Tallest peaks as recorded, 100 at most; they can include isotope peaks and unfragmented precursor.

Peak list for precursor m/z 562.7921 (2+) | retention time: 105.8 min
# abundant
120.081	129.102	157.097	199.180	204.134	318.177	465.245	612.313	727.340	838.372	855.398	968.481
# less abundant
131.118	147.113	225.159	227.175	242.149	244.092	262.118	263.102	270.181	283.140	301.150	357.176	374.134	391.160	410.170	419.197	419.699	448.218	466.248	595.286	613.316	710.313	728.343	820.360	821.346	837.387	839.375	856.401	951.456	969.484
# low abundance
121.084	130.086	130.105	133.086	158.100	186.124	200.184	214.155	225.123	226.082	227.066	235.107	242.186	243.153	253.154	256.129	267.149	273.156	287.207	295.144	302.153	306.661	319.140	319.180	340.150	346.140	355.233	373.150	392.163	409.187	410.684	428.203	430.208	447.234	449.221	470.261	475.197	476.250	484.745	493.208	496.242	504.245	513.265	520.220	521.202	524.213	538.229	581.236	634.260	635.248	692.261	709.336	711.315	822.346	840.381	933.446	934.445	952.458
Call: [+43.0058]-LLQDFFNGK
Confidence: 85%
Other possibilities: something else (15%)
Elemental formula: C52H77N13O15; Cleavages seen: 8 of 8; Neutral mass: 1123.570 Da
Marked peaks: 120.081: imm. F | 121.084: imm. F isotope | 129.102: a1 | 130.086: y1-NH3 | 130.105: a1 isotope | 147.113: y1 | 157.097: b1 | 158.100: b1 isotope | 186.124: y2-H2O | 204.134: y2 | 214.155: int(LQ-CO) | 235.107: int(DF-CO) | 242.149: int(LQ) | 242.186: a2 | 243.153: int(LQ) isotope | 244.092: int(QD) | 262.118: int(FN) | 263.102: int(DF) | 267.149: int(FF-CO) | 270.181: b2 | 295.144: int(FF) | 301.150: y3-NH3 | 302.153: y3-NH3 isotope | 306.661: y5 2+ | 318.177: y3 | 319.140: int(FNG) | 319.180: y3 isotope | 357.176: int(LQD) | 391.160: int(QDF) | 392.163: int(QDF) isotope | 409.187: int(FFN) | 410.170: int(DFF) | 419.197: y7-H2O 2+ | 419.699: y7-H2O 2+ isotope | 428.203: y7 2+ | 447.234: y4-H2O | 448.218: y4-NH3 | 449.221: y4-NH3 isotope | 465.245: y4 | 466.248: y4 isotope | 484.745: y8 2+ | 496.242: b4-NH3 | 504.245: int(LQDF) | 513.265: b4 | 524.213: int(DFFN) | 538.229: int(QDFF) | 595.286: y5-NH3 | 612.313: y5 | 613.316: y5 isotope | 709.336: y6-H2O | 710.313: y6-NH3 | 711.315: y6-NH3 isotope | 727.340: y6 | 728.343: y6 isotope | 837.387: y7-H2O | 838.372: y7-NH3 | 839.375: y7-NH3 isotope | 840.381: y7-NH3 2nd isotope | 855.398: y7 | 856.401: y7 isotope | 951.456: y8-NH3 | 952.458: y8-NH3 isotope | 968.481: y8 | 969.484: y8 isotope

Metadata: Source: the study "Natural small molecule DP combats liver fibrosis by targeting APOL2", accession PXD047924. Source species: Homo sapiens. Sample conditions: strain: LX-2; material: hepatic stellate cell lysate (in vitro labeling); comparison: 10 µM DP-PT probe versus 10 µM DP-PT probe plus 50 µM DP. The protein sample was treated with trypsin for digestion. Spectra from Q Exactive, fragmentation method HCD.